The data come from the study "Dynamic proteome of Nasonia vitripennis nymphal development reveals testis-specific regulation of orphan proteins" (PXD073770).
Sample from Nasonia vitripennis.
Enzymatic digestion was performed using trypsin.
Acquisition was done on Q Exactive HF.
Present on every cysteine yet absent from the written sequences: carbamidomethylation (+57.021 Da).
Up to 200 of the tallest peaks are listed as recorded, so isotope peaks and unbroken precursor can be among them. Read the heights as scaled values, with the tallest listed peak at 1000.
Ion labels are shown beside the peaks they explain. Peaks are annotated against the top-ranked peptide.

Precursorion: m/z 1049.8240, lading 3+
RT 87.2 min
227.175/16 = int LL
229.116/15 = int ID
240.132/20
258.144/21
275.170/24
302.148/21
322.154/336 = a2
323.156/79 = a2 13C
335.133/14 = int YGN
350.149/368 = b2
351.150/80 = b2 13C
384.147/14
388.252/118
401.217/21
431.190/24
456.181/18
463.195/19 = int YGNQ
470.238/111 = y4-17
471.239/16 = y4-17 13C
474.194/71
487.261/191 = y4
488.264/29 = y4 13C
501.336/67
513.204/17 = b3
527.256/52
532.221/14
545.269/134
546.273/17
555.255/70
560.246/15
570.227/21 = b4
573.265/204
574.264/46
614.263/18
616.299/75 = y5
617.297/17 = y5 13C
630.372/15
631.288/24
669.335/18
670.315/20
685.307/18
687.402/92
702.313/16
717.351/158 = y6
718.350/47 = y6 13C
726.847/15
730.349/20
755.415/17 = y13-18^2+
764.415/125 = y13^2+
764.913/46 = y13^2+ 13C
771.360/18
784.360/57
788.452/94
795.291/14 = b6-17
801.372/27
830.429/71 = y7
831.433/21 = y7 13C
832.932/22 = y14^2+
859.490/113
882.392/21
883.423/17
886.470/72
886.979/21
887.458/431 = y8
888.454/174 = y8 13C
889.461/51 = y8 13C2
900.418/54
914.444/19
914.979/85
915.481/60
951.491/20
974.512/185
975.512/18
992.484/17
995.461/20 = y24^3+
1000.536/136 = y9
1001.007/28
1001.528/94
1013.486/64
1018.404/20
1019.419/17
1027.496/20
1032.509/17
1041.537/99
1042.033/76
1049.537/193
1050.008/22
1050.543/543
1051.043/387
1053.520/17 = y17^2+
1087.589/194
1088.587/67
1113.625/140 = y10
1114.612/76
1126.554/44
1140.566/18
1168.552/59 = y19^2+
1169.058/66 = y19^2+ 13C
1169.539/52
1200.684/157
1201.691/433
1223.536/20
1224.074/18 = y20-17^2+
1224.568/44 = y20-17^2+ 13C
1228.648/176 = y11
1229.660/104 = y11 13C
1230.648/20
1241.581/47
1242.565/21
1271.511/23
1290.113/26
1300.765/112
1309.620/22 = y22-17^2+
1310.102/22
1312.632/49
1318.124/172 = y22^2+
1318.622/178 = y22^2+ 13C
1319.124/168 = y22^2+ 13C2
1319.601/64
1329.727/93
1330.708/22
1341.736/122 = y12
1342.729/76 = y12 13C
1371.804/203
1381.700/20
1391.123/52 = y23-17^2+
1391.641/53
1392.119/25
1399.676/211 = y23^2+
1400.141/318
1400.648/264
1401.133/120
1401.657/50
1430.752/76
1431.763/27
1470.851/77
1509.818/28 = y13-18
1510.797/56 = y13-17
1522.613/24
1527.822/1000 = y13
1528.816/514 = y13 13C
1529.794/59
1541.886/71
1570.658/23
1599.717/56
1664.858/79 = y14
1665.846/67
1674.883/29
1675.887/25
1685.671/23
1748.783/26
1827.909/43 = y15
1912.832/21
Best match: YWYGNQTEDYYHWIDLLGLTEPTNR 99%
Modified residues: none | Formula: C146H199N35O44 | Error: +2.9 ppm | Matched intensity: 47% | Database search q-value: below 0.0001 | Residues the ladder does not order: N5-Q6, T7-E8, D9-Y10, P22-R25
Another precursor seems to contribute: VGDGPFPTELLDATGEILQK [z=2] - 275.170 [y2] | 388.252 [y3] | 501.336 [y4] | 573.265 [b6] | 670.315 [b7] | 687.402 [y6] | 771.360 [b8] | 788.452 [y7] | 859.490 [y8] | 974.512 [y9] | 1013.486 [b10] | 1087.589 [y10] | 1200.684 [y11] | 1312.632 [b13] | 1329.727 [y12] | 1674.883 [y15]